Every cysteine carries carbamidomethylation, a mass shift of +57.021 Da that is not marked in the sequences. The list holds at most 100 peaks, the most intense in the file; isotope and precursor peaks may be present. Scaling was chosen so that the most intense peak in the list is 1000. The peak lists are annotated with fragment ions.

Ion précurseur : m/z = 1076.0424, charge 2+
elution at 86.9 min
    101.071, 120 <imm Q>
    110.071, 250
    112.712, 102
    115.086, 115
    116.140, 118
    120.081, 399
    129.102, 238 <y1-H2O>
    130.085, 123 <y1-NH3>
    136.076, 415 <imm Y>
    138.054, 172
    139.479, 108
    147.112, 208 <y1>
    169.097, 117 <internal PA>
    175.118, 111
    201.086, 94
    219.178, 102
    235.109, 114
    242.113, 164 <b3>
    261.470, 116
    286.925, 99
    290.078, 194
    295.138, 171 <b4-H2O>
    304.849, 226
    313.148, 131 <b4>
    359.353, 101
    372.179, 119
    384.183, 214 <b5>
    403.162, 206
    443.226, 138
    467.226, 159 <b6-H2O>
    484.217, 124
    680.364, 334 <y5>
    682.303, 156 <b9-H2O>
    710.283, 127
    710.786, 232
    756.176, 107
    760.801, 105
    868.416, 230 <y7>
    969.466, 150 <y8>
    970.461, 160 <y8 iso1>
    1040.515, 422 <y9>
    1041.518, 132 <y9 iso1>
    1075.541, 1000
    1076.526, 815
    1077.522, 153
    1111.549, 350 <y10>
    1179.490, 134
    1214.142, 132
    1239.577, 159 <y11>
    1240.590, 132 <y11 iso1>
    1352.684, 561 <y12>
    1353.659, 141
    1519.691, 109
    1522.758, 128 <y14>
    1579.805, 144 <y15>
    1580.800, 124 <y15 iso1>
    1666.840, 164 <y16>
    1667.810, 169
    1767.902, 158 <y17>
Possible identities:
#1 SGPAATSGAVLQAATGMYEQLK [0.99]
Modifications: none
Chemical formula: C92H151N25O32S
Error: +1.2 ppm
Share of listed intensity explained: 47%
Cleavages seen: 14 of 21
Organism: Homo sapiens

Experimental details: The sample comes from Homo sapiens. Conditions of this sample: material: liver tissue; method: LC-MS/MS, Q Exactive HF. Dissociation method: HCD.